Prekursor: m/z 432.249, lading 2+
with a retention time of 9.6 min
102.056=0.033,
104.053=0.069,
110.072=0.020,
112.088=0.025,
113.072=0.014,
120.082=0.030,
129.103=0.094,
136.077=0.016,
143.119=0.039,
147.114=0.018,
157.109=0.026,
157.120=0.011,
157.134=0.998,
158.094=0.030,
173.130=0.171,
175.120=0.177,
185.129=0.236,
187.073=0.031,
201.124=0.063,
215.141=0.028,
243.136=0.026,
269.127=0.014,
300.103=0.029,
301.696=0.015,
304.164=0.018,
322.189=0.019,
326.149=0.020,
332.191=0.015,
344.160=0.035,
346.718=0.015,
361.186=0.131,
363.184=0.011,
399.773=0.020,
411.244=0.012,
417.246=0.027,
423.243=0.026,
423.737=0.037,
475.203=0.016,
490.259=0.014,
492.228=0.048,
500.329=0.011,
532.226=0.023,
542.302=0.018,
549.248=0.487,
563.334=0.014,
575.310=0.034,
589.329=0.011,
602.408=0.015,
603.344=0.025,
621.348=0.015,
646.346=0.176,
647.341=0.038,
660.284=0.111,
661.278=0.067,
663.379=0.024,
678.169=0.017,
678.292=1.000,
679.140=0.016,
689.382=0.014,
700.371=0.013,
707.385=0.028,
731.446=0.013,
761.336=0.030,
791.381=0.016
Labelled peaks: 175.12 is y1, 322.19 is y2, 663.38 is y5, 332.19 is y5++, 201.12 is b2, 542.30 is b5, 689.38 is b6, 157.11 is y1-H2O, 158.09 is y1-NH3, 575.31 is y4-NH3, 646.35 is y5-NH3, 173.13 is a2, 423.24 is prec-H2O++, 423.74 is prec-NH3++, 112.09 is imm R-NH3, 120.08 is imm F
Interpretation: SLANRFR [70%]
Further peaks fit a co-eluting peptide: AIEGMGER [z=2] - 185.13 is b2, 304.16 is y2, 361.19 is y3, 492.23 is y4, 549.25 is y5, 678.29 is y6, 791.38 is y7

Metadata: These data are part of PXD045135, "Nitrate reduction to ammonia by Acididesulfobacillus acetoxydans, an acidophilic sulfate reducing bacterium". The sample was taken from Acididesulfobacillus acetoxydans. Sample details: strain: DSM 29876; material: cells; medium: anoxic basal medium with glycerol and yeast extract; time: mid-exponential phase; treatment: sulfate as electron acceptor (20 mM sulfate). Proteins were cut into peptides with trypsin. Run on Orbitrap Exploris 480, fragmented with HCD.